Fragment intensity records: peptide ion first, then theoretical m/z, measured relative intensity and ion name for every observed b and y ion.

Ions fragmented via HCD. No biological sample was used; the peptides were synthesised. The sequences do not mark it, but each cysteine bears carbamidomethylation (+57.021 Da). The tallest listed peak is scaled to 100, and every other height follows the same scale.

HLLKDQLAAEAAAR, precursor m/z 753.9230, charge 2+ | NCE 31
mz 175.119 | int 7.50 | assignment y1
mz 251.150 | int 100.00 | assignment b2
mz 364.234 | int 22.50 | assignment b3
mz 388.230 | int 12.50 | assignment y4
mz 492.329 | int 5.00 | assignment b4
mz 517.273 | int 5.00 | assignment y5
mz 572.309 | int 10.00 | assignment y11++
mz 588.310 | int 10.00 | assignment y6
mz 607.356 | int 7.50 | assignment b5
mz 628.852 | int 15.00 | assignment y12++
mz 659.347 | int 25.00 | assignment y7
mz 685.394 | int 17.50 | assignment y13++
mz 735.415 | int 5.00 | assignment b6
mz 772.431 | int 15.00 | assignment y8
mz 848.499 | int 7.50 | assignment b7
mz 900.490 | int 30.00 | assignment y9
mz 919.536 | int 2.50 | assignment b8
mz 1015.517 | int 50.00 | assignment y10
mz 1119.616 | int 2.50 | assignment b10
mz 1143.612 | int 50.00 | assignment y11
mz 1256.696 | int 85.01 | assignment y12
mz 1369.780 | int 10.00 | assignment y13

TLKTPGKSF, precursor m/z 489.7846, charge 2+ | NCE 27
mz 166.086 | int 27.00 | assignment y1
mz 215.139 | int 33.01 | assignment b2
mz 253.118 | int 46.00 | assignment y2
mz 343.234 | int 13.00 | assignment b3
mz 363.729 | int 9.00 | assignment b7++
mz 382.719 | int 74.02 | assignment y7++
mz 407.245 | int 31.01 | assignment b8++
mz 438.235 | int 4.00 | assignment y4
mz 439.261 | int 6.00 | assignment y8++
mz 444.282 | int 45.00 | assignment b4
mz 535.287 | int 87.99 | assignment y5
mz 636.335 | int 77.98 | assignment y6
mz 726.451 | int 23.00 | assignment b7
mz 764.430 | int 100.00 | assignment y7
mz 877.514 | int 5.00 | assignment y8

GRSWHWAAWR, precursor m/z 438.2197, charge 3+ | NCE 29
mz 175.119 | int 16.00 | assignment y1
mz 214.130 | int 3.00 | assignment b2
mz 301.162 | int 5.00 | assignment b3
mz 312.654 | int 27.00 | assignment b5++
mz 345.180 | int 5.00 | assignment y5++
mz 361.198 | int 6.00 | assignment y2
mz 405.693 | int 15.00 | assignment b6++
mz 413.709 | int 6.00 | assignment y6++
mz 432.235 | int 35.01 | assignment y3
mz 441.212 | int 11.00 | assignment b7++
mz 476.730 | int 4.00 | assignment b8++
mz 487.241 | int 12.00 | assignment b4
mz 503.272 | int 100.00 | assignment y4
mz 550.265 | int 1.00 | assignment y8++
mz 624.300 | int 68.02 | assignment b5
mz 689.352 | int 66.99 | assignment y5

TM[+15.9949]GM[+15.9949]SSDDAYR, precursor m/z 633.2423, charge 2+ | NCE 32
mz 175.119 | int 12.94 | assignment y1
mz 249.090 | int 43.53 | assignment b2
mz 306.112 | int 21.18 | assignment b3
mz 338.182 | int 7.06 | assignment y2
mz 409.219 | int 25.88 | assignment y3
mz 453.147 | int 7.06 | assignment b4
mz 480.690 | int 3.53 | assignment y8++
mz 509.201 | int 2.35 | assignment y9++
mz 524.246 | int 21.18 | assignment y4
mz 582.718 | int 10.59 | assignment y10++
mz 639.273 | int 15.30 | assignment y5
mz 726.305 | int 28.25 | assignment y6
mz 813.337 | int 69.43 | assignment y7
mz 960.373 | int 15.30 | assignment y8
mz 1017.394 | int 100.00 | assignment y9
mz 1164.430 | int 1.18 | assignment y10

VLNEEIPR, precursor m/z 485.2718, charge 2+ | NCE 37
mz 175.119 | int 12.00 | assignment y1
mz 213.160 | int 17.00 | assignment b2
mz 272.172 | int 38.99 | assignment y2
mz 327.203 | int 2.00 | assignment b3
mz 385.256 | int 27.00 | assignment y3
mz 514.298 | int 31.01 | assignment y4
mz 643.341 | int 27.00 | assignment y5
mz 757.384 | int 100.00 | assignment y6
mz 870.468 | int 21.00 | assignment y7

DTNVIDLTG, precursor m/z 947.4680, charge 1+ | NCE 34
mz 177.087 | int 3.00 | assignment y2
mz 217.082 | int 15.00 | assignment b2
mz 290.171 | int 3.00 | assignment y3
mz 331.125 | int 100.00 | assignment b3
mz 430.193 | int 87.99 | assignment b4
mz 543.277 | int 12.00 | assignment b5
mz 658.304 | int 13.00 | assignment b6
mz 771.388 | int 4.00 | assignment b7

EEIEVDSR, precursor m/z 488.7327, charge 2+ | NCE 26
mz 175.119 | int 2.00 | assignment y1
mz 259.092 | int 33.01 | assignment b2
mz 262.151 | int 39.99 | assignment y2
mz 303.148 | int 2.00 | assignment y5++
mz 359.690 | int 17.00 | assignment y6++
mz 372.177 | int 4.00 | assignment b3
mz 377.178 | int 50.00 | assignment y3
mz 476.246 | int 62.99 | assignment y4
mz 501.219 | int 3.00 | assignment b4
mz 600.288 | int 5.00 | assignment b5
mz 605.289 | int 100.00 | assignment y5
mz 718.373 | int 60.99 | assignment y6

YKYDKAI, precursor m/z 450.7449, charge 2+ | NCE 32
mz 132.102 | int 48.71 | assignment y1
mz 203.139 | int 24.35 | assignment y2
mz 292.166 | int 39.75 | assignment b2
mz 331.234 | int 44.87 | assignment y3
mz 349.679 | int 2.56 | assignment b5++
mz 369.213 | int 44.87 | assignment y6++
mz 385.198 | int 11.54 | assignment b6++
mz 446.261 | int 26.93 | assignment y4
mz 455.229 | int 16.66 | assignment b3
mz 570.256 | int 11.54 | assignment b4
mz 609.324 | int 100.00 | assignment y5
mz 698.351 | int 8.97 | assignment b5
mz 737.419 | int 38.45 | assignment y6
mz 769.388 | int 12.82 | assignment b6